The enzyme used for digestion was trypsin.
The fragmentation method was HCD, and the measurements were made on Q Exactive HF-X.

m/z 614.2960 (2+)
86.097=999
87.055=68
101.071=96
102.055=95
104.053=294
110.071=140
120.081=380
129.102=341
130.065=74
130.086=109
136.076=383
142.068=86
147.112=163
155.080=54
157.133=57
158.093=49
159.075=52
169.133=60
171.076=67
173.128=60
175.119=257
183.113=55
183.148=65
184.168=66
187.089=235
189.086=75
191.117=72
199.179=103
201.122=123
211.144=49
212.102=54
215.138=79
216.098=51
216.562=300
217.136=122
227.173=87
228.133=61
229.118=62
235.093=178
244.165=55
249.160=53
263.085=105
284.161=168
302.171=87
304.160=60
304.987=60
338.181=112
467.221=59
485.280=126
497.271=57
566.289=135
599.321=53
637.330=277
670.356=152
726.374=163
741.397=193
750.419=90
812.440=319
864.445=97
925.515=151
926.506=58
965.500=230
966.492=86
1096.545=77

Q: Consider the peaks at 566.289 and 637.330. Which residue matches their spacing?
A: The spacing of 71.041 matches alanine (A), whose residue mass is 71.037.

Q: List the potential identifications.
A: MMTNLAVEYR 99%

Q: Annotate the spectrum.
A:
L/I immonium	86.097
N immonium	87.055
E immonium	102.055
M immonium	104.053
Y immonium	136.076
y1-NH3+	158.093
y1+	175.119
a2+	235.093
b2+	263.085
y2+	338.181
y3+	467.221
y4+	566.289
y5+	637.330
y6+	750.419
y7+	864.445
y8+	965.500
y9+	1096.545

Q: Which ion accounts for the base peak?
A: The ion L/I immonium gives the peak at m/z 86.097; it corresponds to the immonium ion of leucine or isoleucine.